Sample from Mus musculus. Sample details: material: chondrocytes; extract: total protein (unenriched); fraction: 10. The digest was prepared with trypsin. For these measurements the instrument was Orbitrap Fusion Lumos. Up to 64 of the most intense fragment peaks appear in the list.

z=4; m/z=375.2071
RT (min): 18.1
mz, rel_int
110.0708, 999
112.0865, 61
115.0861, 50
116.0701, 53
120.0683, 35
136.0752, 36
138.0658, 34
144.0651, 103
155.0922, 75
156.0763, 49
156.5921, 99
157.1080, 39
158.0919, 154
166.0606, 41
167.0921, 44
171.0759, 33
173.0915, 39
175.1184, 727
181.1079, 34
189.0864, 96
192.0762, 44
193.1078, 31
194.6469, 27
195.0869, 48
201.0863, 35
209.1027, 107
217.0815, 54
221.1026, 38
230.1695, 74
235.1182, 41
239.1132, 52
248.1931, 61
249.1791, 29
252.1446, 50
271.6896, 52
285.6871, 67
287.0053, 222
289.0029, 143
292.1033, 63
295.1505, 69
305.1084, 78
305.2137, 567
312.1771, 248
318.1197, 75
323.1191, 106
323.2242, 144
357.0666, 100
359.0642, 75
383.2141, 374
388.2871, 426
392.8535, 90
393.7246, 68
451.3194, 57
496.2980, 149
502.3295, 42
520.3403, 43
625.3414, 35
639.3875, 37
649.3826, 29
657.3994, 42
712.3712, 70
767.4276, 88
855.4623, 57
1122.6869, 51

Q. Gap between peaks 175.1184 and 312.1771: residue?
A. Measured gap 137.0587 versus residue mass 137.0589: a match to histidine (H).

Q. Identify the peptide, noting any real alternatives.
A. DTHK[TMTpro]SEIAHR (confident)

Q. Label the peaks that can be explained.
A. imm H (110.07); imm R-NH3 (112.09); y2++ (156.59); y1-H2O (157.11); y1-NH3 (158.09); y1 (175.12); AH-CO internal (181.11); a2 (189.09); AH internal (209.10); b2 (217.08); TH-H2O internal (221.10); TH internal (239.11); y2-NH3 (295.15); whole tag (305.21); y2 (312.18); y3 (383.21); b4++ (393.72); y4 (496.30); K[TMTpro]S-H2O internal (502.33); K[TMTpro]S internal (520.34); y5 (625.34); HK[TMTpro]S-H2O internal (639.39); K[TMTpro]SE internal (649.38); HK[TMTpro]S internal (657.40); y6 (712.37); b5-H2O (855.46)

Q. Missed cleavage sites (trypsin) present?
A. Missed cleavage count: 1; located after K4.

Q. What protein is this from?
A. Albumin (ALB, P02769, Bos taurus), residues 25 to 34.

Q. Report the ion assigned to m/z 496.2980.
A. That peak, m/z 496.2980, is y4: the last 4 residues (IAHR), charge 1+.